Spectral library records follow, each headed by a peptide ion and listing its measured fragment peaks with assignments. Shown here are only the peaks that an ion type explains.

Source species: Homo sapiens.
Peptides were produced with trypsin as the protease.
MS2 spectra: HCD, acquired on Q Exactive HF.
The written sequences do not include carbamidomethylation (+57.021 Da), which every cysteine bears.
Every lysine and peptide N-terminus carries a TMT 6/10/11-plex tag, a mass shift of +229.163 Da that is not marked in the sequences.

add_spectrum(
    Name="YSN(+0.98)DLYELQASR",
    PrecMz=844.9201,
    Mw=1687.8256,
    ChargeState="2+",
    mz=[136.076,158.092,175.119,230.170,365.238,393.233,480.266,574.331,595.293,710.320,823.403,979.521,986.465,1094.547,1115.511,1209.574,1296.609],
    intensity=[350,96,309,999,87,106,60,178,283,224,183,269,86,317,131,54,79],
    ion=["Y immonium","y1-NH3","y1","cleaved tag","a1","b1","b2","y5","b3","b4","b5","y8","b6","y9","b7","y10","y11"]
)
Chance of being right: 99%